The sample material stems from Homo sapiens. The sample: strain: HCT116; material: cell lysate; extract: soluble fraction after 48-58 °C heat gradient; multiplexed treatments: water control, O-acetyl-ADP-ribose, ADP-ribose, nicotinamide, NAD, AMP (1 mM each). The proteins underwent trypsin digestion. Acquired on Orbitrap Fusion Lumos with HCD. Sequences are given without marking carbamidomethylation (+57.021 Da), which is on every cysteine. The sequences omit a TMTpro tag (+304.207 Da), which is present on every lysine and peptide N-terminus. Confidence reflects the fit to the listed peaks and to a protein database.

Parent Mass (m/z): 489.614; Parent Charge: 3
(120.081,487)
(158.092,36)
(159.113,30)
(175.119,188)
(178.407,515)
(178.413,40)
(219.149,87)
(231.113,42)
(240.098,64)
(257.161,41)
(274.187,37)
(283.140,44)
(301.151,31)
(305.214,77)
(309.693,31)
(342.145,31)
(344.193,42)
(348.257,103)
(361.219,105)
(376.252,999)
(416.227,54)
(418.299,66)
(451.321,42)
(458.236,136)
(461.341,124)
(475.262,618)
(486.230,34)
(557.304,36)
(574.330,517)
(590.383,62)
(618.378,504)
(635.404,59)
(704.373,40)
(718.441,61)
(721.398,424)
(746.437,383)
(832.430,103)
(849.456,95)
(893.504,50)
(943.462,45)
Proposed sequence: ALEQFVNSVR
Confidence: 99%
Monoisotopic mass: 1465.8214 Da
Backbone bonds with an ion: 8 of 9
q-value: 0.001
From protein: COP9 signalosome complex subunit 3 (COPS3, Q9UNS2)
Observed mass: 1465.820 Da
Peptide ends: one end was not made by the enzyme
Interpreted peaks:
b1	376.252
y4	475.262
y5	574.330
b3	618.378
imm. F	120.081
y6	721.398
b4	746.437
y1	175.119
y4-NH3	458.236
a2	461.341
y3	361.219
y7-NH3	832.430
a1	348.257
y7	849.456
tag ion	305.214
a3	590.383
a4	718.441
y7-H2O²⁺	416.227
b5	893.504
internal-VNS-H2O	283.140
y3-NH3	344.193
y2-NH3	257.161
y6-NH3	704.373
y2	274.187
y5-NH3	557.304
y1-NH3	158.092
internal-VNS	301.151